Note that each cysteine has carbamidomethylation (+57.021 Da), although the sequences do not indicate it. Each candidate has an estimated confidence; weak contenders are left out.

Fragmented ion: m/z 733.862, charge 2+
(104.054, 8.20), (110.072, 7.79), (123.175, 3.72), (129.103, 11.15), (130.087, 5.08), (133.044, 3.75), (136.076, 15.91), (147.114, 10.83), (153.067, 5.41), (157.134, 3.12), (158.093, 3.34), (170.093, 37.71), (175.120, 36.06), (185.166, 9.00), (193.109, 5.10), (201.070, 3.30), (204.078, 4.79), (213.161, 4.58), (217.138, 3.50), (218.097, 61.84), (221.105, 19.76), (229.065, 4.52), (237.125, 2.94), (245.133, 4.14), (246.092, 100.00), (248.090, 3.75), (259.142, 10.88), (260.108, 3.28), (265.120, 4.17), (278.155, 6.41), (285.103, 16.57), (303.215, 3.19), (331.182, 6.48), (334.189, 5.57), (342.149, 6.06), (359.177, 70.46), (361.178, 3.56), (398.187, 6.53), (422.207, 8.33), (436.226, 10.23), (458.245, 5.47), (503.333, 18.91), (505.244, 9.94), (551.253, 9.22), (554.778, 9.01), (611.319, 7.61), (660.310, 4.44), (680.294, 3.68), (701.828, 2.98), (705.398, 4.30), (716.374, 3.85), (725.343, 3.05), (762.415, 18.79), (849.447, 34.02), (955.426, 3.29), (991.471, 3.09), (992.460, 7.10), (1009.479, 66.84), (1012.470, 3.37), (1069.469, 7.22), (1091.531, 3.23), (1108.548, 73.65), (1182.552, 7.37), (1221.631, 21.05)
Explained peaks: {"y1 +R": 175.120, "y2 +K": 303.215, "y4 +SL": 503.333, "y6 +SD": 705.398, "y7 +G": 762.415, "y8 +S": 849.447, "y9 +C": 1009.479, "y9(2+)": 505.244, "y10 +V": 1108.548, "y10(2+)": 554.778, "y11 +I": 1221.631, "y11(2+)": 611.319, "b2 +NM": 246.092, "b3 +I": 359.177, "b4 +V": 458.245, "y1-17": 158.093, "y9-18": 991.471, "y9-17": 992.460, "y10-17": 1091.531, "b2-17": 229.065, "b3-17": 342.149, "a2": 218.097, "a3": 331.182, "p-17(2+)": 725.343, "internal-IV-28": 185.166, "internal-IV": 213.161, "internal-MI-28": 217.138, "internal-MI": 245.133, "internal-VC": 260.108, "imm. M": 104.054, "imm. C(cam)": 133.044}
Leading candidate: NMIVCSGSDSLKR (confident)
Modified residues: only the fixed ones
Formula: C58H103N19O21S2
Calculated monoisotopic mass: 1465.7017 Da
Share of listed intensity explained: 70%
Bonds covered: 9 of 12
Source protein: ferric-chelate reductase (NADPH) (CAALFM_C700430WA, A0A1D8PQM2)
Observed mass: 1465.709 Da
Order not shown by the fragments: N1-M2, S8-D9, S10-L11

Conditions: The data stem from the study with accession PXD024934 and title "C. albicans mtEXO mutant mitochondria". The specimen is from Candida albicans. Experimental condition: material: isolated mitochondria; extract: FASP trypsin digest. The protease here was trypsin. For these measurements the instrument was LTQ Orbitrap Elite and fragmentation was done by HCD.